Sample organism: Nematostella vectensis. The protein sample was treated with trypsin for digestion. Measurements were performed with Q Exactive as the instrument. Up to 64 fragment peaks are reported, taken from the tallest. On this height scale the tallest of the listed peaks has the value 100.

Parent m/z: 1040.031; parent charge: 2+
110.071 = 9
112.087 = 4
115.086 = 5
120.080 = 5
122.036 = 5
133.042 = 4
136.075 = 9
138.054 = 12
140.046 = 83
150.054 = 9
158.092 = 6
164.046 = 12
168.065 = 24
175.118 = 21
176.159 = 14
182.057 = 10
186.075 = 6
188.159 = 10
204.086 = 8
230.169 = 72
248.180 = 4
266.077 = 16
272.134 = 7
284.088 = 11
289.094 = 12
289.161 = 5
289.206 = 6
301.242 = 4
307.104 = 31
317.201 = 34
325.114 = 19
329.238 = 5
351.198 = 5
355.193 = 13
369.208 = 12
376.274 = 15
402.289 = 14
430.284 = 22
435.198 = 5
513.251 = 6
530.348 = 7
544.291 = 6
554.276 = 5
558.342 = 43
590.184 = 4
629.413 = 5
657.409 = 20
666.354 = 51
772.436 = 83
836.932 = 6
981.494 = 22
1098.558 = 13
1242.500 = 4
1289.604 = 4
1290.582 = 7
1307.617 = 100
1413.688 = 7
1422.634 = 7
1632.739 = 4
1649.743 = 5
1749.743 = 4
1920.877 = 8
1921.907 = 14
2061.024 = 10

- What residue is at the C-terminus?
  R, that is, arginine.

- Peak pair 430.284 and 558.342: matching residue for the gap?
  gap=128.058; residue=glutamine (Q); residue mass=128.059

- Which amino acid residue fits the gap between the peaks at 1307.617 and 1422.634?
  The distance between the peaks is 115.017, which fits the residue mass of aspartate (D), 115.027.

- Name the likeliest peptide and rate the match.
  1. [TMT6plex]-SIQVDPNDTVDTLYNR | 0.99

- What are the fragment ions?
  112.09 (immonium R-NH3), 136.08 (immonium Y), 158.09 (y(1)-NH3), 175.12 (y(1)), 230.17 (intact tag), 272.13 (y(2)-NH3), 289.16 (y(2)), 289.21 (a(1)), 317.20 (b(1)), 402.29 (a(2)), 430.28 (b(2)), 435.20 (y(3)-NH3), 530.35 (a(3)), 558.34 (b(3)), 629.41 (a(4)), 657.41 (b(4)), 666.35 (y(5)), 772.44 (b(5)), 981.49 (y(8)), 1098.56 (b(8)), 1289.60 (y(11)-H2O), 1290.58 (y(11)-NH3), 1307.62 (y(11)), 1413.69 (b(11)), 1422.63 (y(12)), 1632.74 (y(14)-NH3)

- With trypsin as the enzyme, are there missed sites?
  No missed cleavages.

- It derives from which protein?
  10-formyltetrahydrofolate dehydrogenase (NEMVEDRAFT_v1g200699, A7RQR3), residues 154 to 169.

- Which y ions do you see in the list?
  y1, y2, y5, y8, y11 and y12.

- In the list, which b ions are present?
  b1, b2, b3, b4, b5, b8 and b11.